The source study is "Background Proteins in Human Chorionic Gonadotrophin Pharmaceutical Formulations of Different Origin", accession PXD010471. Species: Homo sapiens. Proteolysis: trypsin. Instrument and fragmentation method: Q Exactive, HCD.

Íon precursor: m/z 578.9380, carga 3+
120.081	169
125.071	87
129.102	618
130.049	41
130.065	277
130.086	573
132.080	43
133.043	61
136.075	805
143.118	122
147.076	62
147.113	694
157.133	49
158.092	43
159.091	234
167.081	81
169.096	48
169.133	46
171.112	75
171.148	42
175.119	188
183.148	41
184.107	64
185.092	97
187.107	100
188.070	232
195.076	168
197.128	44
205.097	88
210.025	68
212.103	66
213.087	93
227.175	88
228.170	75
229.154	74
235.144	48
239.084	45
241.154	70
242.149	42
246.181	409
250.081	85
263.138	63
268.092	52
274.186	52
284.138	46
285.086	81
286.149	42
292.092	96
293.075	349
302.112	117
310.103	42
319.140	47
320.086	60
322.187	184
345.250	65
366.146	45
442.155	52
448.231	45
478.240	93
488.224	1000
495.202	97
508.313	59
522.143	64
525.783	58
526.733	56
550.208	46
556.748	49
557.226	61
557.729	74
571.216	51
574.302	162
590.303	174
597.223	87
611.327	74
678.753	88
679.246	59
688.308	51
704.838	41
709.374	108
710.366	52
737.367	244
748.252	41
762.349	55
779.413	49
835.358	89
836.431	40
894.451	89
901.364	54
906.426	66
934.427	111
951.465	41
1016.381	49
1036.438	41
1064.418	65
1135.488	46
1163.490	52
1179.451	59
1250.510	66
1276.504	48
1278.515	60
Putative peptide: NPDNDERPWCYVVK
Assignment confidence: 0.99
Other contenders: none
Matched intensity: 39% | Bonds covered: 10 of 13 | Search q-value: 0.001 | Protein: Hepatocyte growth factor activator serine protease (HGFAC, Q04756) | Position in protein: 340-353 | Organism: Homo sapiens | Observed mass: 1733.792 Da
Fragment matches:
m/z 147.113: y1
m/z 246.181: y2
m/z 345.250: y3
m/z 508.313: y4
m/z 611.327: y5
m/z 894.451: y7
m/z 525.783: y8++
m/z 590.303: y9++
m/z 704.838: y11++
m/z 762.349: y12++
m/z 212.103: b2
m/z 129.102: y1-H2O
m/z 130.086: y1-NH3
m/z 228.170: y2-H2O
m/z 229.154: y2-NH3
m/z 195.076: b2-NH3
m/z 310.103: b3-NH3
m/z 184.107: a2
m/z 366.146: int CYV
m/z 442.155: int PDND
m/z 550.208: int PWCY
m/z 136.075: imm. Y
m/z 159.091: imm. W